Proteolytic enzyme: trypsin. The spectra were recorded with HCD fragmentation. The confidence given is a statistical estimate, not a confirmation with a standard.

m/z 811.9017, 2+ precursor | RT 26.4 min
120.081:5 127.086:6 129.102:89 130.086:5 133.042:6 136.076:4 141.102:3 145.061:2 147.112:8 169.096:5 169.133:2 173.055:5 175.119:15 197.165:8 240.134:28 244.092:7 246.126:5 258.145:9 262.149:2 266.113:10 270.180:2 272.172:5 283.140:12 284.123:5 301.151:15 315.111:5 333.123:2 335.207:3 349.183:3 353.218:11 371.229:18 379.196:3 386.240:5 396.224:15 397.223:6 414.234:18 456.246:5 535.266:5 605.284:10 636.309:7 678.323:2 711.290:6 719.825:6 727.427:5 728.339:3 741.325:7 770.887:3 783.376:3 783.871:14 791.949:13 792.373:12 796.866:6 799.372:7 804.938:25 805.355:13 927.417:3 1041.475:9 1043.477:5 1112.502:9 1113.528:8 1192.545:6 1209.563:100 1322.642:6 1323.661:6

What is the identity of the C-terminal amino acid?
Arginine [R].

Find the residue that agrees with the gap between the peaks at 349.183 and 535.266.
The spacing comes out at 186.083. That corresponds to tryptophan (W), residue mass 186.079.

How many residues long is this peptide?
Residues: 13.

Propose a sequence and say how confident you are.
  [+43.0058]-EKLPANQYTWSSR [near certain, 99%]

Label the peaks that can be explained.
175.119: y1, 262.149: y2, 349.183: y3, 535.266: y4, 636.309: y5, 799.372: y6, 1041.475: y8, 1112.502: y9, 1209.563: y10, 605.284: y10^2, 1322.642: y11, 173.055: b1, 301.151: b2, 414.234: b3, 1192.545: y10-NH3, 283.140: b2-H2O, 284.123: b2-NH3, 396.224: b3-H2O, 145.061: a1, 386.240: a3, 141.102: PA-CO internal, 169.096: PA internal, 136.076: imm Y

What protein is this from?
Tripeptidyl-peptidase 2 (TPP2, P29144), residues 400 to 412.

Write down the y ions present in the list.
y1, y2, y3, y4, y5, y6, y8, y9, y10 and y11.

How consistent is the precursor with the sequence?
The theoretical value, m/z 811.8997, yields a relative error of +2.4 ppm.